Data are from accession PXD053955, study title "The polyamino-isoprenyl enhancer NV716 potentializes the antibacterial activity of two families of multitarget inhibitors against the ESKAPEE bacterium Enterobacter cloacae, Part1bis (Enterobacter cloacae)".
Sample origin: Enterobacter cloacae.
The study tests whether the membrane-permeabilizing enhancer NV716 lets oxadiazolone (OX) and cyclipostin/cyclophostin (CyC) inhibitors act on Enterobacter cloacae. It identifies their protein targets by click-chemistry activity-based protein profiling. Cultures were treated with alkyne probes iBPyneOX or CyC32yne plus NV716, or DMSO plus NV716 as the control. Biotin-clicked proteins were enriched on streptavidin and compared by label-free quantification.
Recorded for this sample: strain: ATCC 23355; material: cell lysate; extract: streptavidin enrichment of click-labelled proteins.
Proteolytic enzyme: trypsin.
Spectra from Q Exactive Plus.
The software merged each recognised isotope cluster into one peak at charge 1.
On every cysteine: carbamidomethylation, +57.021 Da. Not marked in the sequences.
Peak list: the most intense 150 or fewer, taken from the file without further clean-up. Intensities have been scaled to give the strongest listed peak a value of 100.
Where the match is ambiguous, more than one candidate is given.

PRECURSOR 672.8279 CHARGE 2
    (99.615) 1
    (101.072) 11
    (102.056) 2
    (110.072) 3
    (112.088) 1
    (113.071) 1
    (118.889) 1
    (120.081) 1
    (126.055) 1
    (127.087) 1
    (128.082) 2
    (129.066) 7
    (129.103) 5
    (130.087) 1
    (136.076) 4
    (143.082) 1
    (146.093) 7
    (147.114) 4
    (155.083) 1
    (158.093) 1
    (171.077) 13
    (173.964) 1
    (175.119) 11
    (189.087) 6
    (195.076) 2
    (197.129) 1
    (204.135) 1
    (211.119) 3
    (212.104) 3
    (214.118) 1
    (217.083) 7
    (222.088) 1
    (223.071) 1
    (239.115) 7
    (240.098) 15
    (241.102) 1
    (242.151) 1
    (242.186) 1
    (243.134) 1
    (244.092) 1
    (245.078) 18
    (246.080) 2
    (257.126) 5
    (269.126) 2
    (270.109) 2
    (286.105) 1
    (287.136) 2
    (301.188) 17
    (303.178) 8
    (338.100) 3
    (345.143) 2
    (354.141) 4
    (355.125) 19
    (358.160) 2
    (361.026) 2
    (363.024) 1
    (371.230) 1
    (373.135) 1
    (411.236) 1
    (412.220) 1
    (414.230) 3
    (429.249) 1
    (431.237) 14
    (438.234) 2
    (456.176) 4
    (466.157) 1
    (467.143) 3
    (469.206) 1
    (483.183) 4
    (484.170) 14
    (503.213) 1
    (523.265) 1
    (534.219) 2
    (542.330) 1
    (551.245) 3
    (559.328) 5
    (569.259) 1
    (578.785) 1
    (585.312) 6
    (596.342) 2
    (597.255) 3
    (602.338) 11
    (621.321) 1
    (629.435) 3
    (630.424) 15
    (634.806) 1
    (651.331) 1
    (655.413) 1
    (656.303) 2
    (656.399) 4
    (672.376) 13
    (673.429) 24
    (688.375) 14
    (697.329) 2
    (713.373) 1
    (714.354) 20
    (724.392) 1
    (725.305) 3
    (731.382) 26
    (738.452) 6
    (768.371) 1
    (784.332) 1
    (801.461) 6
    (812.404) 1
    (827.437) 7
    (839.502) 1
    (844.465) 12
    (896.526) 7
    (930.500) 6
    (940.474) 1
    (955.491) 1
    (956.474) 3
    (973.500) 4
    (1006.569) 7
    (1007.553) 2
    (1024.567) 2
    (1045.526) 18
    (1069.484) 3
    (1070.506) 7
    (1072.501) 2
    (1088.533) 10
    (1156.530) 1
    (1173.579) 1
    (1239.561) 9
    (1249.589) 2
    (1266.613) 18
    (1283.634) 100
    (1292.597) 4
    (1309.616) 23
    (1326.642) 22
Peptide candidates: {"QQDEIEK(+43.01)QQR": "very likely"}
Chemical formula: C53H89N19O22
Calculated mass: 1343.6430 Da
Mass error: -1.3 ppm
Explained intensity: 31%
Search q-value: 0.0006
Measured neutral mass: 1343.641 Da
Order taken from the database: none
Fragment assignments: 101.07 is a1, 102.06 is imm(E), 112.09 is imm(R-NH3), 158.09 is y1-NH3, 175.12 is y1, 239.12 is b2-H2O, 240.10 is b2-NH3, 241.10 is b2-NH3 M+1, 257.13 is b2, 303.18 is y2, 354.14 is b3-H2O, 355.13 is b3-NH3, 358.16 is int DEI, 373.14 is int QDE, 431.24 is y3, 483.18 is b4-H2O, 484.17 is b4-NH3, 585.31 is y4-NH3, 597.26 is b5-NH3, 602.34 is y4, 713.37 is y5-H2O, 714.35 is y5-NH3, 725.31 is b6-H2O, 731.38 is y5, 827.44 is y6-NH3, 844.47 is y6, 955.49 is y7-H2O, 956.47 is y7-NH3, 973.50 is y7, 1088.53 is y8